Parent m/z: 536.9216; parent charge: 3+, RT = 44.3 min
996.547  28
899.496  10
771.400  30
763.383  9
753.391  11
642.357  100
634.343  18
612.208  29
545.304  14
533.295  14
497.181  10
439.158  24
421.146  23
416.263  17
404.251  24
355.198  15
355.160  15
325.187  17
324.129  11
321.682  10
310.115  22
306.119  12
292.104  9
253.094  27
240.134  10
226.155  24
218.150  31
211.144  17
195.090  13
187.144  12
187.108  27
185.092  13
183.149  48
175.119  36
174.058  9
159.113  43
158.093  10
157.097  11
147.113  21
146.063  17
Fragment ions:
y1 +K: 147.11
y2 +A: 218.15
y3²⁺ +V: 159.11
y4 +S: 404.25
y5 +E: 533.30
Top candidate: (ac)-QQREAEYEESVAK
How sure: 0.90
Theoretical neutral mass: 1607.7427 Da | Precursor error: +0.1 ppm | Matched intensity: 16% | Cleavages seen: 5 of 12 | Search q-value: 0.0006 | Source protein: WD repeat domain 3 (WDR3, A0A3Q2H8I0) | Position in protein: 1-13 | Species: Equus caballus

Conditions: The biological source of the sample is Equus caballus. Protease for the digest: trypsin. Method used for fragmentation: HCD.